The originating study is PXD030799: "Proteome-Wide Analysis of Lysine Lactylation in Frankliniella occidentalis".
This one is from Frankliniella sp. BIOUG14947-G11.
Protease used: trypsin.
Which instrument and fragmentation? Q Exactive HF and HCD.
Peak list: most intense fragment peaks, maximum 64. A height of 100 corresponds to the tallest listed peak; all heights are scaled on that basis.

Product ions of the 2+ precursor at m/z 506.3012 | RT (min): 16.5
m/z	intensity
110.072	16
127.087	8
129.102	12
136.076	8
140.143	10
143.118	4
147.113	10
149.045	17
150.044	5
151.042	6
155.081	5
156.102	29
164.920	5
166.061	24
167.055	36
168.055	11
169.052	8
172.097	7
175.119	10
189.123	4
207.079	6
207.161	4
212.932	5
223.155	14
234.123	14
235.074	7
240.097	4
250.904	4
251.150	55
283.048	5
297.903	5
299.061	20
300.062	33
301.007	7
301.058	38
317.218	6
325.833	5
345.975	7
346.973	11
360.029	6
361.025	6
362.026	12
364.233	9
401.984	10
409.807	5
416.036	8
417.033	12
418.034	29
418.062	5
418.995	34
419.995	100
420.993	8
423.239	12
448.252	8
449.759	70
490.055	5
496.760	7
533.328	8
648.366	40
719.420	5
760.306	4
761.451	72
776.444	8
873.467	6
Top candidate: IHIK(lac)ATTR
Conf.: probable, 90%
PTMs: lactylation on K4
Chemical formula: C44H78N14O13
Calculated mass: 1010.5873 Da
Error: +0.6 ppm
Explained intensity: 30%
Backbone bonds with an ion: 5 of 7
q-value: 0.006
Observed mass: 1010.588 Da
Peak annotations: 175.119 is y1 | 448.252 is y4 | 648.366 is y5 | 761.451 is y6 | 449.759 is y7(2+) | 251.150 is b2 | 364.233 is b3 | 223.155 is a2 | 110.072 is Imm-H